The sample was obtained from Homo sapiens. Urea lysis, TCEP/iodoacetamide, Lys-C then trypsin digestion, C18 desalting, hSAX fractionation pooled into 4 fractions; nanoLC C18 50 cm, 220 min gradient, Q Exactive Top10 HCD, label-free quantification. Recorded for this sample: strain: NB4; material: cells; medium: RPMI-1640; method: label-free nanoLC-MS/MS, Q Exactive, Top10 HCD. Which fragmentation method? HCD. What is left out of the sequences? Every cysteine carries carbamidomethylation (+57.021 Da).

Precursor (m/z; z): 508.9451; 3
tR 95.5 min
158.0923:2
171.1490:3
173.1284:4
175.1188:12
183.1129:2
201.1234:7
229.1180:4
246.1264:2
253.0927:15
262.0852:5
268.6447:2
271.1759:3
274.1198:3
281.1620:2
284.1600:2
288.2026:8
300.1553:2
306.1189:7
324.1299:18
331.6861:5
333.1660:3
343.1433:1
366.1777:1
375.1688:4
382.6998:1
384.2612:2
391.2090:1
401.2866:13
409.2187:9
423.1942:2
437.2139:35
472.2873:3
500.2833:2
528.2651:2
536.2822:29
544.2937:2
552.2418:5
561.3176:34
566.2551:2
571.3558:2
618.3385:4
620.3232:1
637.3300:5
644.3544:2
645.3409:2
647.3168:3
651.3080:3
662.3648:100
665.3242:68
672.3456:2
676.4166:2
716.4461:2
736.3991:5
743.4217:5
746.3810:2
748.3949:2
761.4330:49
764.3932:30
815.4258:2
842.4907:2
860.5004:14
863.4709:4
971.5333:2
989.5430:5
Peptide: HDAIVEVVTCLLR, very strong
PTMs: only the fixed ones
Precursor error: +0.3 ppm
Matched intensity: 92%
Organism: Homo sapiens
Precursor neutral mass: 1523.813 Da
Annotation: {"y5": 662.3648, "b6": 665.3242, "y6": 761.4330, "b4": 437.2139, "y4": 561.3176, "b7": 764.3932, "b5": 536.2822, "b3": 324.1299, "b2": 253.0927, "y7": 860.5004, "y3": 401.2866, "y1": 175.1188, "a4": 409.2187, "y2": 288.2026, "b3-H2O": 306.1189, "internal VT": 201.1234, "y8": 989.5430, "internal TC": 262.0852, "y6-H2O": 743.4217, "y5++": 331.6861, "a7": 736.3991, "a6": 637.3300, "internal TCL": 375.1688, "internal VT-CO": 173.1284, "internal VE": 229.1180, "y2-NH3": 271.1759, "b6++": 333.1660, "internal CL": 274.1198, "b6-H2O": 647.3168, "internal VT-H2O": 183.1129, "internal CL-CO": 246.1264, "y8-H2O": 971.5333, "y5-NH3": 645.3409, "b7-H2O": 746.3810, "y3-NH3": 384.2612, "internal DAI": 300.1553, "y7-H2O": 842.4907, "b5++": 268.6447, "y4++": 281.1620, "y5-H2O": 644.3544, "y4-NH3": 544.2937, "y1-NH3": 158.0923, "b7++": 382.6998}